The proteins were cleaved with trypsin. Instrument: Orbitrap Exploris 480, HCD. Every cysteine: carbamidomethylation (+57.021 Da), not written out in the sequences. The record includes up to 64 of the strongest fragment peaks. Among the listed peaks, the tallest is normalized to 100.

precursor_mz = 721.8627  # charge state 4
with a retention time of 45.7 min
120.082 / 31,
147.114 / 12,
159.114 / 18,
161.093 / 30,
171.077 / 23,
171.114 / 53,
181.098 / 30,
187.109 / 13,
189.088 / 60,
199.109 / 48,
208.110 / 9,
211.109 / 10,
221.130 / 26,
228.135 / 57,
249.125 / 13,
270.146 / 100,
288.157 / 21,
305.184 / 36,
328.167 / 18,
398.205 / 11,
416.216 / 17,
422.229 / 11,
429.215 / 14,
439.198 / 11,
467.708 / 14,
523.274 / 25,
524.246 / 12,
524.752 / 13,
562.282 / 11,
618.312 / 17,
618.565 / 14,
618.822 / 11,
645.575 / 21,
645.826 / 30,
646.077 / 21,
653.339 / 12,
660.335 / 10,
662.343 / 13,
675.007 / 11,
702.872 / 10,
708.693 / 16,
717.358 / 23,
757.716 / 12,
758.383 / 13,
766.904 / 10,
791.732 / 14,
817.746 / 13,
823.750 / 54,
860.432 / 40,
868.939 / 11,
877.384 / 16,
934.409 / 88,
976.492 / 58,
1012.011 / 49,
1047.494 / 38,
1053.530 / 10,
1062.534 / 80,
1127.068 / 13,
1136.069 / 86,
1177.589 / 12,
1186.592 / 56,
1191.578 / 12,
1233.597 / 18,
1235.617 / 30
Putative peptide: TSVQPTFTASQYRALSVLGCGHTSSTK
Match confidence: firm, 99%
Modifications: only the fixed ones | Share of listed intensity explained: 80% | Neutral mass: 2883.422 Da | Stretches of unproven order: T1-S2, S10-Q11, Y12-L15, S16-V17, S24-T26
Fragment ions:
Imm-F: 120.082
y(1): 147.114
int(SV-CO): 159.114
a(2): 161.093
b(2)-H2O: 171.077
int(LG): 171.114
int(PT-H2O): 181.098
int(SV): 187.109
b(2): 189.088
int(PT): 199.109
int(TF-CO): 221.130
int(VQ): 228.135
int(TF): 249.125
b(3)-H2O: 270.146
b(3): 288.157
b(4)-H2O: 398.205
b(4): 416.216
y(4): 422.229
y(8)^2+: 439.198
y(9)^2+: 467.708
y(5): 523.274
y(10)^2+: 524.246
y(10)^2+ iso1: 524.752
y(6): 660.335
y(19)^3+: 675.007
y(20)^3+: 708.693
y(7): 717.358
y(21)^3+: 757.716
y(23)^3+: 823.750
y(16)-NH3^2+: 860.432
y(16)^2+: 868.939
y(8): 877.384
y(9): 934.409
y(18)^2+: 976.492
y(19)^2+: 1012.011
y(10): 1047.494
y(20)-H2O^2+: 1053.530
y(20)^2+: 1062.534
y(21)-H2O^2+: 1127.068
y(21)^2+: 1136.069
y(22)-H2O^2+: 1177.589
y(22)^2+: 1186.592
y(12): 1233.597